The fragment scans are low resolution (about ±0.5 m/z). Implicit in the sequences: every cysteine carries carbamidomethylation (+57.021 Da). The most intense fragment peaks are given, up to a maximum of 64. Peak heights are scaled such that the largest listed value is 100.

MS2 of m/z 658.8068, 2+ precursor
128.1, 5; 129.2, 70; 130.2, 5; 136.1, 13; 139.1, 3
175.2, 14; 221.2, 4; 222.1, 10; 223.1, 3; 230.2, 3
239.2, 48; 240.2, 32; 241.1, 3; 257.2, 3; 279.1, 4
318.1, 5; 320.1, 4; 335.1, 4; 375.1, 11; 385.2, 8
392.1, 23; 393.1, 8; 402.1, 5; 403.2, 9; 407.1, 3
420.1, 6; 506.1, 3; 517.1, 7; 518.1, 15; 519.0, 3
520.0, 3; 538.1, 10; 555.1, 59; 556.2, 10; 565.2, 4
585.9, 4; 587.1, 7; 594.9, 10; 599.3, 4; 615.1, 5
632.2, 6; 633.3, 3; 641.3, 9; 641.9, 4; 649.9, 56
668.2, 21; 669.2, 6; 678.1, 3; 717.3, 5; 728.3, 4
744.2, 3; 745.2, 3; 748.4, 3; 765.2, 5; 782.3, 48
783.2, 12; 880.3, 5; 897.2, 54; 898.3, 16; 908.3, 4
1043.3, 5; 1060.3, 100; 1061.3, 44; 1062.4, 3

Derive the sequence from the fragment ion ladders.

The neutral mass calculated from the precursor m/z 658.8068 and charge 2+ is 1315.599 Da.

Start at 19.018 (water plus a proton) and follow the y series from the C-terminus:
y1 175.2: +156.2 = R
y2 335.1: +159.9 = C(+57.02)
y4 555.1: +220.0 = a gap (could be G + Y, in either order)
y5 668.2: +113.1 = L/I
y6 782.3: +114.1 = N
y7 897.2: +114.9 = D
y8 1060.3: +163.1 = Y
From the last y ion up to MH+: 256.3 = a gap consistent with K/Q + K/Q

Reading the b ions from the N-terminus, with a proton (1.007) as the start:
b2 257.2: +256.2 = a gap consistent with K/Q + K/Q
b3 420.1: +162.9 = Y

From these steps alone: [256.2]YDNL[220.0]CR. I and L are not distinguished.

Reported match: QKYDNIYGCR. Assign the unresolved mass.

The gap of 256.2 is QK, calculated 256.154.
The gap of 220.0 is YG, calculated 220.085.
The peptide's calculated mass is 1315.598 Da.

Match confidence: 99%
Fragment ions:
* 136.1 = imm(Y)
* 175.2 = y1
* 257.2 = b2
* 318.1 = y2-17
* 335.1 = y2
* 392.1 = a3 or y3
* 402.1 = b3-18
* 403.2 = b3-17
* 420.1 = b3
* 517.1 = b4-18
* 518.1 = b4-17
* 519.0 = b4-17 isotope
* 538.1 = y4-17
* 555.1 = y4
* 556.2 = y4 isotope
* 594.9 = y9^2
* 632.2 = b5-17
* 633.3 = b5-17 isotope
* 649.9 = p-18^2
* 668.2 = y5
* 669.2 = y5 isotope
* 744.2 = b6-18
* 765.2 = y6-17
* 782.3 = y6
* 783.2 = y6 isotope
* 880.3 = y7-17
* 897.2 = y7
* 898.3 = y7 isotope
* 908.3 = b7-17
* 1043.3 = y8-17
* 1060.3 = y8
* 1061.3 = y8 isotope